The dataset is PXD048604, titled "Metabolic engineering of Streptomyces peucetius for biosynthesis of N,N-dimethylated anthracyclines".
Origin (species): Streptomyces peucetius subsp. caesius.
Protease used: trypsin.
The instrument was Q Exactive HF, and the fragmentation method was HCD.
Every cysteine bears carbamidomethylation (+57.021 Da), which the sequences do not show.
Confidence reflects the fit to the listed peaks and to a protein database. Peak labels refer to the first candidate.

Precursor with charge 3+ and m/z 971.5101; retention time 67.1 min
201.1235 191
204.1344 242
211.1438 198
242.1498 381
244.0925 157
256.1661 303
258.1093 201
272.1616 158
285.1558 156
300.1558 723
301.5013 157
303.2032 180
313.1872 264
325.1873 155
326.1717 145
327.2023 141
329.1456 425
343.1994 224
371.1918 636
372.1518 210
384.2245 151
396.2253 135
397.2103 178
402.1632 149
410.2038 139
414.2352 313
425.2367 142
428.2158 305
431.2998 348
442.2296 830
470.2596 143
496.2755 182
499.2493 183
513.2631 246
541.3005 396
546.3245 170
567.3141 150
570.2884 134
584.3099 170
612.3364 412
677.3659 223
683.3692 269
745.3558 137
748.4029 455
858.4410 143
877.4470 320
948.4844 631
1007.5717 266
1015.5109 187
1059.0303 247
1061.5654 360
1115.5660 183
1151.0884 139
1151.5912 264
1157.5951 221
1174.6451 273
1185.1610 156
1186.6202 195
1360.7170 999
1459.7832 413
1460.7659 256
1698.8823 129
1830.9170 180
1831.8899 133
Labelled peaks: 201.1235 [internal LS], 204.1344 [y2], 242.1498 [internal AAV], 244.0925 [internal QD], 256.1661 [internal IAA], 272.1616 [a3], 285.1558 [internal QVG], 300.1558 [b3], 303.2032 [y3], 313.1872 [internal AAVA], 343.1994 [a4], 371.1918 [b4], 372.1518 [internal QDQ], 402.1632 [internal SAQD], 414.2352 [a5], 431.2998 [y4], 442.2296 [b5], 541.3005 [b6], 546.3245 [y5], 612.3364 [b7], 677.3659 [y6], 683.3692 [b8], 748.4029 [y7], 877.4470 [y8], 948.4844 [y9], 1015.5109 [y19++], 1059.0303 [y20++], 1061.5654 [y10], 1115.5660 [y21++], 1151.0884 [y22++], 1151.5912 [y22++ 13C], 1174.6451 [y11], 1186.6202 [y23++], 1360.7170 [y13], 1459.7832 [y14], 1698.8823 [y16-NH3], 1830.9170 [y17]
Shortlist:
* ADIAAVAALSAQDQQVGELIAEAMDKVGK	very strong, 99%
Modified residues: none
Precursor mass error: +4.2 ppm
Share of listed intensity explained: 70%
Bonds covered: 21 of 28
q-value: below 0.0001
Organism: Streptomyces peucetius
Precursor neutral mass: 2911.508 Da